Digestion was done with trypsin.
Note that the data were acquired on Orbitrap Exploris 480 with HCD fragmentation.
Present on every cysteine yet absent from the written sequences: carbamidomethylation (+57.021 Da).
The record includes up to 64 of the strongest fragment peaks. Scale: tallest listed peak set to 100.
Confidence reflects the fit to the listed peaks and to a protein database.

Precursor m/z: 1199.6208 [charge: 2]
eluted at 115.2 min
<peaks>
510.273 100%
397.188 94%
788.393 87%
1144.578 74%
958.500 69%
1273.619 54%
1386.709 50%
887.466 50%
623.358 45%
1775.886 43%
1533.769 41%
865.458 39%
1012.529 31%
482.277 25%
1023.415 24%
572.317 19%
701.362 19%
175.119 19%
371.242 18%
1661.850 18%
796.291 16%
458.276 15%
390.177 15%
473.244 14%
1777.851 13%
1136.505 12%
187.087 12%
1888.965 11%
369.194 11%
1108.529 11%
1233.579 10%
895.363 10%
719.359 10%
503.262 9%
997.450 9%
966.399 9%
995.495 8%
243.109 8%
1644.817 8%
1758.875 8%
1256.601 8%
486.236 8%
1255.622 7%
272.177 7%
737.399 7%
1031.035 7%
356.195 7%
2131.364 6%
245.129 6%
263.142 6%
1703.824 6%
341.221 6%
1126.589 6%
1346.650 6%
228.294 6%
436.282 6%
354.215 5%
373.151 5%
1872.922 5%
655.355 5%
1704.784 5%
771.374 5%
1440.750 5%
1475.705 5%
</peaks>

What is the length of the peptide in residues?
20 residues long.

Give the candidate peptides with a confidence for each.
{"[-17.0265]-QVWLLNQFLEWAVSENSPVR": "99%"}

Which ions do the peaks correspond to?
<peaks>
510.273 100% b4
397.188 94% b3
788.393 87% y7
1144.578 74% y10
958.500 69% y9
1273.619 54% y11
1386.709 50% y12
887.466 50% y8
623.358 45% b5
1775.886 43% y15
1533.769 41% y13
865.458 39% b7
1012.529 31% b8
482.277 25% a4
1023.415 24% n/a
572.317 19% y5
701.362 19% y6
175.119 19% y1
371.242 18% y3
1661.850 18% y14
796.291 16% n/a
458.276 15% y4
390.177 15% int. NQF
473.244 14% n/a
1777.851 13% n/a
1136.505 12% n/a
187.087 12% n/a
1888.965 11% y16
369.194 11% a3
1108.529 11% n/a
1233.579 10% n/a
895.363 10% n/a
719.359 10% n/a
503.262 9% int. LNQF
997.450 9% n/a
966.399 9% n/a
995.495 8% b8-NH3
243.109 8% int. NQ
1644.817 8% y14-NH3
1758.875 8% n/a
1256.601 8% y11-NH3
486.236 8% int. EWAV
1255.622 7% y11-H2O
272.177 7% n/a
737.399 7% b6
1031.035 7% n/a
356.195 7% int. LNQ
2131.364 6% n/a
245.129 6% n/a
263.142 6% n/a
1703.824 6% n/a
341.221 6% int. LLN
1126.589 6% n/a
1346.650 6% n/a
228.294 6% n/a
436.282 6% n/a
354.215 5% y3-NH3
373.151 5% n/a
1872.922 5% n/a
655.355 5% n/a
1704.784 5% n/a
771.374 5% y7-NH3
1440.750 5% b11
1475.705 5% n/a
</peaks>

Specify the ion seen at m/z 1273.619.
The signal at m/z 1273.619 is annotated y11: the last 11 residues (EWAVSENSPVR), charge 1+.

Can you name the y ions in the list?
y1, y3, y4, y5, y6, y7, y8, y9, y10, y11, y12, y13, y14, y15 and y16.

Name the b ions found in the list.
b3, b4, b5, b6, b7, b8 and b11.

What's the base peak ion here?
For m/z 510.273, the assignment is b4: the first 4 residues (QVWL), charge 1+.